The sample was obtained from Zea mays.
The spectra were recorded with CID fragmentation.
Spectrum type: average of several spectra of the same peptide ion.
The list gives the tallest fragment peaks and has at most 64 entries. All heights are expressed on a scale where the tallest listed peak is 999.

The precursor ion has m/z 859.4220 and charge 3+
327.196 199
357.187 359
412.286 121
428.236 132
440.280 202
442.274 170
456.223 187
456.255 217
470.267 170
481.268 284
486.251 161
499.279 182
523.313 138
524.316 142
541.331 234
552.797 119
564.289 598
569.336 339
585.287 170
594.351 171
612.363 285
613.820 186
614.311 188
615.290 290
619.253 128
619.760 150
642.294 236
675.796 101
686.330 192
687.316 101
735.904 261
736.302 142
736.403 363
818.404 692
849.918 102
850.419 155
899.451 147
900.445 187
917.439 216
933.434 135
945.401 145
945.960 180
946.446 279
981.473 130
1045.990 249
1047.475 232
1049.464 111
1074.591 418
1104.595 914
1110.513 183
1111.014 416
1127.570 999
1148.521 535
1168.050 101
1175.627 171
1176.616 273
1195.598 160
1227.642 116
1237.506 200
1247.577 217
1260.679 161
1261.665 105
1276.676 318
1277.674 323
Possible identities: {"ATALEEAGSDYEIVPINFATAEHK": "90%"}
PTMs: none
Formula: C114H174N28O40
Intensity explained: 31%
Bond coverage: 10 of 23
Protein match: Glutathione S-transferase 1 (GST1, P12653)
Residues: 19-42
Residues the ladder does not order: A1-L4, G8-D10, Y11-E12, P15-I16, N17-A19, T20-K24
Peaks accounted for:
327.196 199 unassigned
357.187 359 unassigned
412.286 121 unassigned
428.236 132 unassigned
440.280 202 unassigned
442.274 170 unassigned
456.223 187 unassigned
456.255 217 unassigned
470.267 170 unassigned
481.268 284 unassigned
486.251 161 b5
499.279 182 unassigned
523.313 138 unassigned
524.316 142 unassigned
541.331 234 unassigned
552.797 119 unassigned
564.289 598 y10 2+
569.336 339 unassigned
585.287 170 y5
594.351 171 unassigned
612.363 285 unassigned
613.820 186 y11 2+
614.311 188 y11 2+ isotope
615.290 290 b6
619.253 128 unassigned
619.760 150 unassigned
642.294 236 unassigned
675.796 101 unassigned
686.330 192 b7
687.316 101 unassigned
735.904 261 unassigned
736.302 142 unassigned
736.403 363 unassigned
818.404 692 unassigned
849.918 102 unassigned
850.419 155 unassigned
899.451 147 unassigned
900.445 187 unassigned
917.439 216 y8
933.434 135 unassigned
945.401 145 b10
945.960 180 y17 2+
946.446 279 y17 2+ isotope
981.473 130 y18 2+
1045.990 249 y19 2+
1047.475 232 unassigned
1049.464 111 unassigned
1074.591 418 unassigned
1104.595 914 unassigned
1110.513 183 y20 2+
1111.014 416 y20 2+ isotope
1127.570 999 y10
1148.521 535 unassigned
1168.050 101 unassigned
1175.627 171 unassigned
1176.616 273 unassigned
1195.598 160 unassigned
1227.642 116 unassigned
1237.506 200 b12
1247.577 217 unassigned
1260.679 161 unassigned
1261.665 105 unassigned
1276.676 318 unassigned
1277.674 323 unassigned